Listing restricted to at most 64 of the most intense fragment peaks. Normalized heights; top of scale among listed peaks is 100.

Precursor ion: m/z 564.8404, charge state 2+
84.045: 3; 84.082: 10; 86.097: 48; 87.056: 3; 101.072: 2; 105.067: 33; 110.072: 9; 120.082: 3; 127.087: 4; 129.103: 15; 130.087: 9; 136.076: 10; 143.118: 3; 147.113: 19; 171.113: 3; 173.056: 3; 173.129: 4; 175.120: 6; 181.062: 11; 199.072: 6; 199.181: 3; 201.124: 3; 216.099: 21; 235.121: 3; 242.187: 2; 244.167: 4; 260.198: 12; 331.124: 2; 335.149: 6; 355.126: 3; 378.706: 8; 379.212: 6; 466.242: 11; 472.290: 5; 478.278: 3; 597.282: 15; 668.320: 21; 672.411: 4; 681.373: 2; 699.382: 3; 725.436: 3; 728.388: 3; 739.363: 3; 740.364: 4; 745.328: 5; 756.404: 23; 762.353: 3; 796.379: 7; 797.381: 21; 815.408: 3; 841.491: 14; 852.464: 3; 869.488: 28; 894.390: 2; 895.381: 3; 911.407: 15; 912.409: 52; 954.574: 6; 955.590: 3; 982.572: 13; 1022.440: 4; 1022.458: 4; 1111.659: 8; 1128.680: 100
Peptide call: RVEISNGLLK, probability 90%
Mods: none; Monoisotopic mass: 1127.6663 Da; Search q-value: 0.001
Annotation: y1 +K = 147.113 | y2 +L = 260.198 | b6 = 699.382 | b7 +G = 756.404 | b7^2 = 378.706 | b8 +L = 869.488 | b9 +L = 982.572 | y1-H2O = 129.103 | y1-NH3 = 130.087 | y2-H2O = 242.187 | y9-H2O = 954.574 | y9-NH3^2 = 478.278 | b6-H2O = 681.373 | b8-NH3 = 852.464 | a8 = 841.491 | precursor = 1128.680 | Imm-E-H2O = 84.045 | Imm-K-NH3 = 84.082 | Imm-L/I = 86.097 | Imm-N = 87.056

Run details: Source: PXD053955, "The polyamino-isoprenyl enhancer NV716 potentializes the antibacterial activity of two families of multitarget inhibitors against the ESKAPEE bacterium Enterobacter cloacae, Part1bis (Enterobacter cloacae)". The sample analysed here came from Enterobacter cloacae. Recorded for this sample: strain: ATCC 23355; material: cell lysate; extract: streptavidin enrichment of click-labelled proteins. The protease here was trypsin. MS instrument: Q Exactive Plus. Note that fragments of known charge are reported as if singly charged.